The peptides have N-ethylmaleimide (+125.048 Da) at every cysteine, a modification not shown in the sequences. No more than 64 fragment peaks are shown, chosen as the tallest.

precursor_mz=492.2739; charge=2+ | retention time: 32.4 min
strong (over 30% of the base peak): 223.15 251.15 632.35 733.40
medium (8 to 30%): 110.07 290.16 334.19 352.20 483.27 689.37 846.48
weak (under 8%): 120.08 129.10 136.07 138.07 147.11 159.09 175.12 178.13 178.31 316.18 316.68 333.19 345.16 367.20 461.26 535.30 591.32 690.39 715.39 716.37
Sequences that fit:
1. HITPAAFAR - 0.99
Mass error: -1.6 ppm | Intensity explained: 84% | Measured neutral mass: 982.533 Da
Identified fragments: {"Imm-H": 110.07, "Imm-F": 120.08, "y1+": 175.12, "a2+": 223.15, "b2+": 251.15, "y6++": 316.68, "b3+": 352.20, "y7++": 367.20, "prec-H2O++": 483.27, "y5+": 535.30, "b6+": 591.32, "y6+": 632.35, "y7-H2O+": 715.39, "y7-NH3+": 716.37, "y7+": 733.40, "y8+": 846.48}

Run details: Organisms in this study: Yarrowia lipolytica and Rhodotorula toruloides. Conditions of this sample: strain: IFO0880; material: cells; method: label-free data-dependent acquisition, Orbitrap Fusion Lumos. Peptides were produced with trypsin as the protease. These are HCD spectra.